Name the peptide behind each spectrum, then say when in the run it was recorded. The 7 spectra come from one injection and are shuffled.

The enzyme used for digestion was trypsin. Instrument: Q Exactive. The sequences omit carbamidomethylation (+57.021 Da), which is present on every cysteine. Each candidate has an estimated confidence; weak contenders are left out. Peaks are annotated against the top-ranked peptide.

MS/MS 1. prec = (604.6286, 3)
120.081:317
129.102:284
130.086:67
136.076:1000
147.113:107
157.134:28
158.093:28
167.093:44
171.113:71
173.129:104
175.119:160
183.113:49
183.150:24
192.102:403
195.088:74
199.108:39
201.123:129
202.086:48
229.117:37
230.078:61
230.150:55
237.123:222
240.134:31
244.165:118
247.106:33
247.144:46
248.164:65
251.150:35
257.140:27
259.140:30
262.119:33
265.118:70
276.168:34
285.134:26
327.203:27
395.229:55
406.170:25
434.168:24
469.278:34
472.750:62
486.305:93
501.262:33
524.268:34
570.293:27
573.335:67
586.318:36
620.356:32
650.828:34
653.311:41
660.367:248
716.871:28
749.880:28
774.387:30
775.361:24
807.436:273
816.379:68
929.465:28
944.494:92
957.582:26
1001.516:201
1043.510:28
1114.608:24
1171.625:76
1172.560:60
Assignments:
ion	m/z
y1	175.12
y2	276.17
y4	486.31
y5	573.34
y6	660.37
y7	807.44
y8	944.49
y8^2	472.75
y9	1001.52
y9^2	501.26
y10	1114.61
y11	1171.63
y11^2	586.32
y14^2	716.87
y15^2	774.39
b2	265.12
y1-17	158.09
y2-17	259.14
y4-17	469.28
b2-18	247.11
a2	237.12
internal GH-28	167.09
internal GL	171.11
internal GH	195.09
internal DGG	230.08
internal HF-28	257.14
internal GGF	262.12
internal HF	285.13
Imm-F	120.08
Imm-Y	136.08
Proposed peptides:
- YTDGGFGLGHFSSPLTR	high, 99%
Retention time: 69.1 min

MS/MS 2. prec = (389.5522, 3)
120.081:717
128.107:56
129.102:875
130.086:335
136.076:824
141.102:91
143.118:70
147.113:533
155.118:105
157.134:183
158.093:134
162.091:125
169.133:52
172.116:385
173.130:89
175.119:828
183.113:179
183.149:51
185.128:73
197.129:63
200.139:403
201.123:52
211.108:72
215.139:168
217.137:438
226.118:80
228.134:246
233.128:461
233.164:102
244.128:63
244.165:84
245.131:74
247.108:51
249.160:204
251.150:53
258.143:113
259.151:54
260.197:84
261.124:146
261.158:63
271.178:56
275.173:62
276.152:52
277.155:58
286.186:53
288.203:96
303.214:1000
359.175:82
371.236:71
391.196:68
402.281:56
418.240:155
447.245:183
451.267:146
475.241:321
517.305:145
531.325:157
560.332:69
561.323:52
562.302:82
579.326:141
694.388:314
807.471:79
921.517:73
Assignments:
ion	m/z
y1	175.12
y2	288.20
y3	451.27
y4	579.33
b4	475.24
y1-17	158.09
y2-17	271.18
y4-17	562.30
a4	447.25
Imm-F	120.08
Imm-Y	136.08
Proposed peptides:
- RFNGLQYLR	high, 99%
Retention time: 51.7 min

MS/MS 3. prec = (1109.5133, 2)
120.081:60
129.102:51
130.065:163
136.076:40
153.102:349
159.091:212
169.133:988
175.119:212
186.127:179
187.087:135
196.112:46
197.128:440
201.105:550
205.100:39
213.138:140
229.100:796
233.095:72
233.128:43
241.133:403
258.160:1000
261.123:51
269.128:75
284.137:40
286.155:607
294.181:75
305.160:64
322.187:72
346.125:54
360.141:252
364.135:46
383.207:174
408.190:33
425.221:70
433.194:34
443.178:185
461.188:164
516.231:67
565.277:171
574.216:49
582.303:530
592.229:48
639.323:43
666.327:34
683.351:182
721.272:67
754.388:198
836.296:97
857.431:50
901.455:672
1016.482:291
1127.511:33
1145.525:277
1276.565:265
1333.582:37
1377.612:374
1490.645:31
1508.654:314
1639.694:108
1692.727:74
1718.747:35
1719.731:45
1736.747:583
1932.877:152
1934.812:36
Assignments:
ion	m/z
y1	175.12
y2	322.19
y4	582.30
y5	683.35
y6	754.39
y7	901.46
y8	1016.48
y9	1145.53
y10	1276.57
y11	1377.61
y12	1508.65
y13	1639.69
y14	1736.75
y16	1932.88
b2	286.16
b3	383.21
y2-17	305.16
y4-17	565.28
y5-17	666.33
y9-18	1127.51
y12-18	1490.65
y14-18	1718.75
y14-17	1719.73
a2	258.16
internal VP-28	169.13
internal VP	197.13
internal PM-28	201.11
internal MT-28	205.10
internal PM	229.10
internal MT	233.10
internal PY-28	233.13
internal PY	261.12
internal PVP	294.18
internal MMT-18	346.13
internal PMM	360.14
internal MMT	364.14
internal PYF	408.19
internal PVPM	425.22
internal PMMT	461.19
internal PMMTM	592.23
internal PMMTME	721.27
Imm-F	120.08
Imm-Y	136.08
Imm-W	159.09
Proposed peptides:
- WVPVPMMTMEDFATPYFR	high, 99%
Retention time: 81.2 min

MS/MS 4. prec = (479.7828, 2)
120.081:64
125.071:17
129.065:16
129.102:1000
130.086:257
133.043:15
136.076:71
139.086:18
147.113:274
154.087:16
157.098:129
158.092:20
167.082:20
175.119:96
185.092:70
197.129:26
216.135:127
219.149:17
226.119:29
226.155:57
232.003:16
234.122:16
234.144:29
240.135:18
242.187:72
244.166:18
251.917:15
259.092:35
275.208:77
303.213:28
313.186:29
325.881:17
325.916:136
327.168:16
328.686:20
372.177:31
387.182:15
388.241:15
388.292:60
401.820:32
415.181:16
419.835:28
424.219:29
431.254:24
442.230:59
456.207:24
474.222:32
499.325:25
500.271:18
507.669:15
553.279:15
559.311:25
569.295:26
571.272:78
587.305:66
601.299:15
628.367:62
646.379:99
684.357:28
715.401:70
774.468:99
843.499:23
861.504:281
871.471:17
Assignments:
ion	m/z
y1	147.11
y2	275.21
y3	388.29
y5	646.38
b2	216.14
b3	313.19
b4	442.23
b5	571.27
b6	684.36
y1-18	129.10
y1-17	130.09
y4-18	499.33
y5-18	628.37
b4-18	424.22
internal EEL	372.18
internal EELK	500.27
Proposed peptides:
- KSPEELKK	fairly high, 95%
Retention time: 19.7 min

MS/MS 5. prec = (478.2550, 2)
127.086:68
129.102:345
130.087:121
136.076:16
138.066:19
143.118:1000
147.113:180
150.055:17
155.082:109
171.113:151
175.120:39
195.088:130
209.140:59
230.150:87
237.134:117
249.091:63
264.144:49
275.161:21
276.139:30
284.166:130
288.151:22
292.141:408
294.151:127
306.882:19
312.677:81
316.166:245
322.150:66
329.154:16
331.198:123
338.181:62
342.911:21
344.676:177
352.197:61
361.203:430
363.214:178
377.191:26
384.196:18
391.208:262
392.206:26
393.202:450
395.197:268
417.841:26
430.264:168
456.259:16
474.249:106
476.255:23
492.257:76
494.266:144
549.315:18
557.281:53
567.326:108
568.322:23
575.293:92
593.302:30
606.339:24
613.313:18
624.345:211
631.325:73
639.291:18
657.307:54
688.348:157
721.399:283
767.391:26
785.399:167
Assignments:
ion	m/z
y1	147.11
y2	294.15
y3	395.20
y4	494.27
y5	631.33
y5^2	316.17
y6	688.35
y6^2	344.68
y7	785.40
y7^2	393.20
b2	171.11
y1-18	129.10
y1-17	130.09
y2-64	230.15
y2-18	276.14
y3-64	331.20
y4-64	430.26
y4-18	476.26
y5-64	567.33
y5-18	613.31
y5-64^2	284.17
y6-64	624.35
y6-64^2	312.68
y7-64	721.40
y7-18	767.39
y7-64^2	361.20
y7-18^2	384.20
a2	143.12
internal PG-28	127.09
internal PG	155.08
internal GH	195.09
internal HV-28	209.14
internal HV	237.13
internal TM[Oxidation]	249.09
internal PGH	292.14
internal HVT	338.18
internal VPGH	391.21
internal PGHVT	492.26
internal PGHVTM[Oxidation]	639.29
Proposed peptides:
- AVPGHVTM[Oxidation]K	high, 99%
Retention time: 20.0 min

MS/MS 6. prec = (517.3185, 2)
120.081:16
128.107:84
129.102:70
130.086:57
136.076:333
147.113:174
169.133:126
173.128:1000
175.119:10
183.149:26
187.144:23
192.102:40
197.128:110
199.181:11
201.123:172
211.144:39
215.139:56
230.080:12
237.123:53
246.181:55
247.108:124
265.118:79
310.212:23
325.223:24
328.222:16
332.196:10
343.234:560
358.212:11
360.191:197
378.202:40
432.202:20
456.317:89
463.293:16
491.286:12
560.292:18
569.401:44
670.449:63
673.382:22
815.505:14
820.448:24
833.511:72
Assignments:
ion	m/z
y1	147.11
y2	246.18
y3	343.23
y4	456.32
y5	569.40
y6	670.45
y7	833.51
b2	201.12
y1-18	129.10
y1-17	130.09
y3-18	325.22
y7-18	815.51
a2	173.13
internal PV-28	169.13
internal LP-28	183.15
internal TL-28	187.14
internal PV	197.13
internal LP	211.14
internal TL	215.14
internal YT-28	237.12
internal YT-18	247.11
internal YT	265.12
internal LPV	310.21
internal TLL	328.22
internal IYT-18	360.19
internal IYT	378.20
internal IYTL	491.29
Imm-Y	136.08
Proposed peptides:
- SIYTLLPVK	high, 99%
Retention time: 73.2 min

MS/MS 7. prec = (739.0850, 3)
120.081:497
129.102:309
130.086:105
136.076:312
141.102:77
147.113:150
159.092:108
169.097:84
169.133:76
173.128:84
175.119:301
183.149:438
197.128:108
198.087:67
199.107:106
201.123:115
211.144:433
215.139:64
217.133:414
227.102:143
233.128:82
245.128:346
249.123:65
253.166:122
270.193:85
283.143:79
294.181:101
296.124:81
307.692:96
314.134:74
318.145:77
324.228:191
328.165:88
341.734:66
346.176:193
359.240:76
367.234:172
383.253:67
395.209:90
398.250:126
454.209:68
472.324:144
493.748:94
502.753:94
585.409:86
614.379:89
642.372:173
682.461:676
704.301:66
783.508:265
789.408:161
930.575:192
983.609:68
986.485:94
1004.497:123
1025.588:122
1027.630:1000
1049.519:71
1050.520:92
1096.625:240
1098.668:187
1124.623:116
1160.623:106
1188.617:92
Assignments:
ion	m/z
y1	175.12
y3	359.24
y4	472.32
y5	585.41
y6	682.46
y6^2	341.73
y7	783.51
y8	930.58
y9	1027.63
y10	1098.67
b2	270.19
b3	398.25
b5	642.37
b6	789.41
b6^2	395.21
b8	1004.50
b8^2	502.75
b10	1188.62
y7-18^2	383.25
b2-17	253.17
b8-18	986.49
b8-18^2	493.75
b10-64	1124.62
a5	614.38
a10	1160.62
internal AP-28	141.10
internal AP	169.10
internal SL-28	173.13
internal PI-28	183.15
internal TP	199.11
internal SL	201.12
internal PI	211.14
internal PF-28	217.13
internal PF	245.13
internal FT	249.12
internal PII	324.23
internal PFT-18	328.17
internal PFT	346.18
Imm-F	120.08
Proposed peptides:
- LRQPFM[Oxidation]QSLAPFTPIILAR	high, 99%
Retention time: 77.4 min